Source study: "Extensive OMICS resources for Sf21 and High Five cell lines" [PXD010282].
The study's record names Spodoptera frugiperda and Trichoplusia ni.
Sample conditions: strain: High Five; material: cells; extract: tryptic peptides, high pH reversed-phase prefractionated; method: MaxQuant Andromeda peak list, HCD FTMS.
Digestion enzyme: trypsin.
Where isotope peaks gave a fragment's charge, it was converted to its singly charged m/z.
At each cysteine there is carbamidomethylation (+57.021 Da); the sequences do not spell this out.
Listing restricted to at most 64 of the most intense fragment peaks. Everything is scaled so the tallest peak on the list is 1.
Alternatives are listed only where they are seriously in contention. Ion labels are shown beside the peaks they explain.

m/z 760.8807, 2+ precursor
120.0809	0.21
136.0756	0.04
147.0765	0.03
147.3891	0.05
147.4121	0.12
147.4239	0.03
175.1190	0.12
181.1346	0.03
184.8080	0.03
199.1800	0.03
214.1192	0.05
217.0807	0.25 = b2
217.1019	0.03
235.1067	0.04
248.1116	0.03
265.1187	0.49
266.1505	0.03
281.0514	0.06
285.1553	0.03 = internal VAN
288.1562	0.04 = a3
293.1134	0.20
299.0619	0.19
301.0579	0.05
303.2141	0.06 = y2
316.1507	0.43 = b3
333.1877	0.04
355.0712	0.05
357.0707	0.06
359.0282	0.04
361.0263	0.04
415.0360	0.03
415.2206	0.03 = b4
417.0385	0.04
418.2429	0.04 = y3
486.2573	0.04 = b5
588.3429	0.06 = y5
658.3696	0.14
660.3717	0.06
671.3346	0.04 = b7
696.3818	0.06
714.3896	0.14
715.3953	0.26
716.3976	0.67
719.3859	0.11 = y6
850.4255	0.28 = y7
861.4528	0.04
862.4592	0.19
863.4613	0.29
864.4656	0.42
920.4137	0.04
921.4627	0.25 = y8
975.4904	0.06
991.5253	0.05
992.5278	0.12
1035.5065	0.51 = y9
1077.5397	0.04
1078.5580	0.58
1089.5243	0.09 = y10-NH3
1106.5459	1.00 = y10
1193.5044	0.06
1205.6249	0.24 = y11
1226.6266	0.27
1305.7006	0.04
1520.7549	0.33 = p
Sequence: TDVVANAMMAVDRK (99%)
Molecular formula: C62H109N19O21S2; Calculated mass: 1519.7487 Da; Precursor error: -1.2 ppm; Explained intensity: 41%; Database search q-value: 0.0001; Neutral mass: 1519.747 Da; Order not fixed by the main ion series: T1-D2, A10-V11, R13-K14